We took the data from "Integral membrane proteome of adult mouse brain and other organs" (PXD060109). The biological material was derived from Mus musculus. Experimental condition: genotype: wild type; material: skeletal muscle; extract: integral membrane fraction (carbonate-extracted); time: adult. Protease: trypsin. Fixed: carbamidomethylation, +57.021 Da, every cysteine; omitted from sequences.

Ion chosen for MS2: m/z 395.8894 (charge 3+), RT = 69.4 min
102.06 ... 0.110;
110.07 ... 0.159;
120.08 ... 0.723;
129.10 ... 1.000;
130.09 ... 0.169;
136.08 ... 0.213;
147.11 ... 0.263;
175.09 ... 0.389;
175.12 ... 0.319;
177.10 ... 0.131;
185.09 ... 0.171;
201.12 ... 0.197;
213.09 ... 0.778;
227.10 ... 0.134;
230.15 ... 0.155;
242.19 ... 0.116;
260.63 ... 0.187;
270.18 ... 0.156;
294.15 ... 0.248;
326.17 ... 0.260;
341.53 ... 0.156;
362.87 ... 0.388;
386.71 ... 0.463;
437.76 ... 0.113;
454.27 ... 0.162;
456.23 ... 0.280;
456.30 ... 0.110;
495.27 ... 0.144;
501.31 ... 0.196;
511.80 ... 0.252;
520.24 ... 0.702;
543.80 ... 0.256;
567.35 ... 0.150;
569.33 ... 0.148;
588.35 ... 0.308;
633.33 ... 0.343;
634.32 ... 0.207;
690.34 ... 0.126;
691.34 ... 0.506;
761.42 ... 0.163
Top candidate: VPDIKLPEM[+15.9949]K [0.99]
Elemental formula: C53H92N12O16S | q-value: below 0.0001 | Order not fixed by the main ion series: P7-E8
Peaks accounted for:
* 129.10 = y1-H2O
* 520.24 = y4
* 362.87 = y9+++
* 633.33 = y5
* 147.11 = y1
* 326.17 = int PDI
* 543.80 = y9++
* 511.80 = y9-CH4SO++
* 294.15 = y2
* 260.63 = y4++
* 130.09 = y1-NH3
* 761.42 = y6
* 454.27 = int PDIK
* 230.15 = y2-CH4SO
* 569.33 = y5-CH4SO
* 495.27 = y8++
* 437.76 = y7++
* 102.06 = E immonium